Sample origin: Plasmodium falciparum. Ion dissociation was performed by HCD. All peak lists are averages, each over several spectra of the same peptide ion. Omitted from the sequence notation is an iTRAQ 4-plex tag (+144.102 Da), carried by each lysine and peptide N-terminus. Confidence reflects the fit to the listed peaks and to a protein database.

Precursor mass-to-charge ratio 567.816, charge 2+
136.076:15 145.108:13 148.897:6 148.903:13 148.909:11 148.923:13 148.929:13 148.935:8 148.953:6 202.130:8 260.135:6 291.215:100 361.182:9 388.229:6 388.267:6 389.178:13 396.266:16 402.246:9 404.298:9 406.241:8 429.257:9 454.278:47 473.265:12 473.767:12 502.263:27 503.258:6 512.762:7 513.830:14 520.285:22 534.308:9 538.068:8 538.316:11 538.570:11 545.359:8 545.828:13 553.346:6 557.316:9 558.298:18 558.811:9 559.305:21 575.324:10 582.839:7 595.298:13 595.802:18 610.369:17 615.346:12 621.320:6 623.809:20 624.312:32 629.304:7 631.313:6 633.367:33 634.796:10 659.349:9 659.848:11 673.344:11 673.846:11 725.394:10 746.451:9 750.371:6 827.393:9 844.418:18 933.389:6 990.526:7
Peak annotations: y1 (291.215), y4 (633.367), b3 (502.263), y3 (520.285), parent-NH3++ (559.305), b6 (844.418), cleaved tag (145.108), b2 (389.178), b4 (615.346), y5 (746.451), parent-H2O++ (558.811), b6-NH3 (827.393), a2 (361.182), y2 (406.241), b1 (260.135), y2-H2O (388.229), y3-NH3 (503.258)
Candidates, best first:
- DELLNDK - confident
PTMs: only the fixed ones
Chemical formula: C43[13C]6H83N11[15N]2O17
Monoisotopic mass: 1133.6172 Da
Explained intensity: 37%